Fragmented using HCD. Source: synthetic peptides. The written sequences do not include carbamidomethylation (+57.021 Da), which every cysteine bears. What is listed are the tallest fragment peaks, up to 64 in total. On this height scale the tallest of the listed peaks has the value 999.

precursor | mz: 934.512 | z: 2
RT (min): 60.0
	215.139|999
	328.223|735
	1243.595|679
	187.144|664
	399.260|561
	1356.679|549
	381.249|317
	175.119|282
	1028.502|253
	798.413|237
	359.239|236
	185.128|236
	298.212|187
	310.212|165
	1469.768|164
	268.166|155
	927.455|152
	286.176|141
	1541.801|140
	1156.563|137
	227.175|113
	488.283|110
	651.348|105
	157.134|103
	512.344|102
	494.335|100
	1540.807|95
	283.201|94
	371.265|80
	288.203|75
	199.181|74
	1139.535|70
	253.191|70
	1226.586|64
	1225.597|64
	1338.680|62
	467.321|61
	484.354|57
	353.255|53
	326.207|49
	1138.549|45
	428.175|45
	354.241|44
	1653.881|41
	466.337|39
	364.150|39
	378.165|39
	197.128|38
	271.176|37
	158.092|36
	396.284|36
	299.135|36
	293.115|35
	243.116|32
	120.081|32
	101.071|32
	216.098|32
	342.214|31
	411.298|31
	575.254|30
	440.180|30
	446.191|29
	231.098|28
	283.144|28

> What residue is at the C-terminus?
It is arginine (R).

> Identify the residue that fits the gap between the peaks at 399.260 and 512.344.
The two peaks differ by 113.084; this matches leucine or isoleucine (L/I), residue mass 113.084.

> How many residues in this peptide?
Residues: 16.

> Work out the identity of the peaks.
175.12 y1, 288.20 y2, 359.24 y3, 488.28 y4, 651.35 y5, 798.41 y6, 927.46 y7, 1028.50 y8, 1156.56 y9, 1243.60 y10, 1356.68 y11, 1469.77 y12, 1540.81 y13, 1653.88 y14, 215.14 b2, 328.22 b3, 399.26 b4, 512.34 b5, 158.09 y1-NH3, 271.18 y2-NH3, 342.21 y3-NH3, 1138.55 y9-H2O, 1139.54 y9-NH3, 197.13 b2-H2O, 310.21 b3-H2O, 381.25 b4-H2O, 494.34 b5-H2O, 187.14 a2, 371.27 a4, 157.13 LA-CO internal, 185.13 LA internal, 199.18 LL-CO internal, 216.10 SQ internal, 227.18 LL internal, 231.10 TE internal, 293.12 YE internal, 298.21 LLA internal, 364.15 YEA internal, 378.17 TEF internal, 411.30 LLAI internal, 440.18 EFY internal, 101.07 immonium Q, 120.08 immonium F, 1541.80 y13 isotope

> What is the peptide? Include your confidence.
  TLLAILSQTEFYEALR, probability 99%

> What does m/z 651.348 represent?
That peak, m/z 651.348, is y5: the last 5 residues (YEALR), charge 1+.

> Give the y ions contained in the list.
y1, y2, y3, y4, y5, y6, y7, y8, y9, y10, y11, y12, y13 and y14.

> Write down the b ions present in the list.
b2, b3, b4 and b5.